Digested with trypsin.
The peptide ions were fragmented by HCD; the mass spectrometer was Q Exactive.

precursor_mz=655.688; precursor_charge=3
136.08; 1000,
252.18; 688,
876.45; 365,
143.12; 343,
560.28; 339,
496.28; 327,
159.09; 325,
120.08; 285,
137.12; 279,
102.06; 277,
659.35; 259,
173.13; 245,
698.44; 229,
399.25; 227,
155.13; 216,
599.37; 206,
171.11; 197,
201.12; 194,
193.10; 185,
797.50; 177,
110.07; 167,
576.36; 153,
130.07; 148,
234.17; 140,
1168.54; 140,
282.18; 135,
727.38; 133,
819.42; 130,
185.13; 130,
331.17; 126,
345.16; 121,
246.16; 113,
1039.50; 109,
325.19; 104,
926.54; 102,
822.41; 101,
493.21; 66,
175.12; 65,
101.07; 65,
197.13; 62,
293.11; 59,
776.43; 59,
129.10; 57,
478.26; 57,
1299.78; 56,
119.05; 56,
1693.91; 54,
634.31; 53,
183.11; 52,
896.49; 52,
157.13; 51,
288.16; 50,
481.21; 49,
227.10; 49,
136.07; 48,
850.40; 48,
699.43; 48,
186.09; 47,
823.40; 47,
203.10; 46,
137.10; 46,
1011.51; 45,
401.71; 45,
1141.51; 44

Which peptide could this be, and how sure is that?
1. ER(+10)VTPPEGYEVVTVFPK(+8), probability 0.99

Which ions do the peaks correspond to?
102.06: a1
120.08: imm(F)
136.08: imm(Y)
137.12: y1-H2O
155.13: y1
173.13: internal VT-CO
183.11: internal VT-H2O
201.12: internal VT
227.10: internal PE
234.17: y2-H2O
252.18: y2
288.16: b5-H2O 2+
293.11: internal YE
399.25: y3
401.71: b7-NH3 2+
478.26: b4-H2O
496.28: b4
599.37: y5
634.31: b11 2+
698.44: y6
797.50: y7
819.42: b7
876.45: b8
926.54: y8
1039.50: b9
1168.54: b10

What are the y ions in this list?
y1, y2, y3, y5, y6, y7 and y8.

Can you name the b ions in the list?
b4, b7, b8, b9, b10 and b11.